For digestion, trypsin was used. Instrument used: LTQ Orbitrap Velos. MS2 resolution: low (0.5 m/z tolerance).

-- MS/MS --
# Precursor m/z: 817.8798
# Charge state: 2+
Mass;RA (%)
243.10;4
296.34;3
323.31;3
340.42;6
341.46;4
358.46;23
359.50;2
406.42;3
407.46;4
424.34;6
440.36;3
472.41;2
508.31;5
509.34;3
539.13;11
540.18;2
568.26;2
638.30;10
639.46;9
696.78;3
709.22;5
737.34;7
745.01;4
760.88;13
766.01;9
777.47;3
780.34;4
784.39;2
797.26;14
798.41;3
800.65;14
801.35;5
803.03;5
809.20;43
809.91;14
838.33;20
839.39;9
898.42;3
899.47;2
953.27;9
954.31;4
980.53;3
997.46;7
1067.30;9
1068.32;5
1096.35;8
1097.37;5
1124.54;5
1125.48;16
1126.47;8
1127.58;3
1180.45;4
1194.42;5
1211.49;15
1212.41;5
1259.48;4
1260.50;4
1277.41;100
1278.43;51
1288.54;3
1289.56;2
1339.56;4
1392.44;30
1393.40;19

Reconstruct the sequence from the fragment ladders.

The precursor sits at m/z 817.8798 with charge 2+, so the neutral mass is 1633.745 Da.

y series, C-terminal end first, starting from the mass of water plus a proton (19.018):
y? 539.13: +520.11 = residues left unassigned
y? 638.30: +99.17 = V
y? 737.34: +99.04 = V
y? 838.33: +100.99 = T
y? 953.27: +114.94 = D
y? 1067.30: +114.03 = N
y? 1180.45: +113.15 = L/I
y? 1277.41: +96.96 = P
y? 1392.44: +115.03 = D
Beyond the last y ion, up to the whole peptide (MH+): 242.31 = maybe E + L/I, or K/Q + N; order not shown

In the b series, reading runs from the N-terminus and begins at a proton (1.007):
b2 243.10: +242.09 = maybe E + L/I, or K/Q + N; order not shown
b? 568.26: +325.16 = residues left unassigned
b? 797.26: +229.00 = maybe D + N, or K/Q + T; order not shown
b? 898.42: +101.16 = T
b? 997.46: +99.04 = V
b? 1096.35: +98.89 = V
b? 1211.49: +115.14 = D
b? 1339.56: +128.07 = K/Q
From the last b ion up to MH+ less water: 277.18 = maybe C(+45.99) + K/Q, or N + Y; order not shown

Sequence with mass gaps: [gap 242.09]DPLNDTVVD(K/Q)[gap 277.18]. L is written for L/I.

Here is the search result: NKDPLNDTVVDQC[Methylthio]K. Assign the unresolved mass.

NK weighs 242.138, for the gap of 242.09.
C[Methylthio]K weighs 277.092, for the gap of 277.18.
The whole peptide comes to 1633.744 Da, against 1633.745 measured.

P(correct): 99%
Ions assigned:
m/z 539.13: y4
m/z 638.30: y5
m/z 737.34: y6
m/z 838.33: y7
m/z 953.27: y8
m/z 1067.30: y9
m/z 1180.45: y10
m/z 1277.41: y11
m/z 1392.44: y12
m/z 696.78: y12 2+
m/z 760.88: y13 2+
m/z 243.10: b2
m/z 568.26: b5
m/z 797.26: b7
m/z 898.42: b8
m/z 997.46: b9
m/z 1096.35: b10
m/z 1211.49: b11
m/z 1339.56: b12
m/z 1259.48: y11-H2O
m/z 780.34: b7-NH3
m/z 980.53: b9-NH3
m/z 1194.42: b11-NH3
m/z 809.20: precursor-H2O 2+
m/z 798.41: b7 iso1
m/z 839.39: y7 iso1
m/z 954.31: y8 iso1
m/z 1068.32: y9 iso1
m/z 1097.37: b10 iso1
m/z 1212.41: b11 iso1
m/z 1278.43: y11 iso1
m/z 1393.40: y12 iso1